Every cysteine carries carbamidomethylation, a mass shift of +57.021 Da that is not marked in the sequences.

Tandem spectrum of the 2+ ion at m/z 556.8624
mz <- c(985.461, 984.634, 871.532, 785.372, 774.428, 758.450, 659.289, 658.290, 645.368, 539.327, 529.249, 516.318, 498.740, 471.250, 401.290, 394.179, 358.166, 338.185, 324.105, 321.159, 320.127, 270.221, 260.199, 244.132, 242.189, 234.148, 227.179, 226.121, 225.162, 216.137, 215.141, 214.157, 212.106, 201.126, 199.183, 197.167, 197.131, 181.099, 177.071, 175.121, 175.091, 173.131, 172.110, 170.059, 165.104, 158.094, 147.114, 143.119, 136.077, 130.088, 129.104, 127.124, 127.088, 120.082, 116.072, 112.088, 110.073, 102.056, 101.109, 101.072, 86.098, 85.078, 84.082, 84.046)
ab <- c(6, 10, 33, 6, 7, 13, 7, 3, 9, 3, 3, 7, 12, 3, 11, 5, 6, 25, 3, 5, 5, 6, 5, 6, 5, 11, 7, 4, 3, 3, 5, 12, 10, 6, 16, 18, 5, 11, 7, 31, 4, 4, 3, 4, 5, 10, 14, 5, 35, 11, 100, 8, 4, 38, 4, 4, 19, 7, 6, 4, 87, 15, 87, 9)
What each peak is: y1 +K 147.114, y6 758.450, y7 +L 871.532, y8 +L 984.634, b2 +KL 242.189, y1-H2O 129.104, y1-NH3 130.088, b2-NH3 225.162, a1 101.109, imm Q-NH3 84.046, imm K-NH3 84.082, imm L/I 86.098, imm Q 101.072, imm R-NH3 112.088
Interpretation: KLLRN[Deamidated]LQVK (medium); KLLRNLQ[Deamidated]VK (very low)
Localization is not certain.
Observed mass: 1111.710 Da

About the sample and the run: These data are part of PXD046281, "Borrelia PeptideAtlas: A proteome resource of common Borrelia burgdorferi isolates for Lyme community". The origin of the sample is Borreliella burgdorferi. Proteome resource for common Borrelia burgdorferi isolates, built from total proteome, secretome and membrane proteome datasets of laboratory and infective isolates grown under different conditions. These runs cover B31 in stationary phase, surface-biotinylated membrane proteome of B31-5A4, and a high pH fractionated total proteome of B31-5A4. Conditions of this sample: strain: B31; time: stationary phase; method: Q Exactive.